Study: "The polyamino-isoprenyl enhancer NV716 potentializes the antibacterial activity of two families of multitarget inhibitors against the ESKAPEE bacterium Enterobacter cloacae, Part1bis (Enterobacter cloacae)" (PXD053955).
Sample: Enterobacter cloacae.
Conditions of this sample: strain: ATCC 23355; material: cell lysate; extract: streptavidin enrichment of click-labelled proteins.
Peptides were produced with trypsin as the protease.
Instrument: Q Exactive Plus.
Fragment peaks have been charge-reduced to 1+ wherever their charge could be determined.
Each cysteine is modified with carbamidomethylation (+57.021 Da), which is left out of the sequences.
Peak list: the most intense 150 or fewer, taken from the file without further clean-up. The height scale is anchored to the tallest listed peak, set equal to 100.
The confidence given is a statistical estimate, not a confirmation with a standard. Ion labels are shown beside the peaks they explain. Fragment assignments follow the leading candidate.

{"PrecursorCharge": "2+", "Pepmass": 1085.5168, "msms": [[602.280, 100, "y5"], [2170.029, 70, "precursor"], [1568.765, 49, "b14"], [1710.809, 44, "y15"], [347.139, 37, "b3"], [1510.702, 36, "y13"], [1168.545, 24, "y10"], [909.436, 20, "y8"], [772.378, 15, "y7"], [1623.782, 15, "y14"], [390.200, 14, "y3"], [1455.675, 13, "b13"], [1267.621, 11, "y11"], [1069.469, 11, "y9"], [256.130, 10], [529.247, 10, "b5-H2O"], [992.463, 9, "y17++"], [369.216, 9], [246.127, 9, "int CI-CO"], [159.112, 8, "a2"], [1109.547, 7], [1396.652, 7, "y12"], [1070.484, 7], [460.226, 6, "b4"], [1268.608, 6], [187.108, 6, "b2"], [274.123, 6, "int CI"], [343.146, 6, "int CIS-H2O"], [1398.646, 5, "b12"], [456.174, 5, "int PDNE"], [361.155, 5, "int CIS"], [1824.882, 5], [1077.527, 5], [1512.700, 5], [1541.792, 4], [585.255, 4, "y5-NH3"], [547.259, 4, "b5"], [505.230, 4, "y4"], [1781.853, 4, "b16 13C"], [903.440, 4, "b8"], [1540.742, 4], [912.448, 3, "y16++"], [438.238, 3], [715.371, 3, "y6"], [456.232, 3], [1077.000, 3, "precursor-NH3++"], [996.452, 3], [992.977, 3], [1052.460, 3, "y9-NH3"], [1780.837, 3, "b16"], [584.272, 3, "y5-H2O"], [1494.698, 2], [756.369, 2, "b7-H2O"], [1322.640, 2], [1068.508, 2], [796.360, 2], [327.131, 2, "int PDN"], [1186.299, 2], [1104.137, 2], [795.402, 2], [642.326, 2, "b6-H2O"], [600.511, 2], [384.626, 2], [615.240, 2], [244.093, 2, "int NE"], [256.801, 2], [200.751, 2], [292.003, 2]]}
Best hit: SVCISINEVVCHGIPDNEK
Estimated confidence: 0.99
PTMs: only the fixed ones
Elemental formula: C90H148N26O32S2
Theoretical neutral mass: 2169.0194 Da
Matched intensity: 86%
Measured neutral mass: 2169.019 Da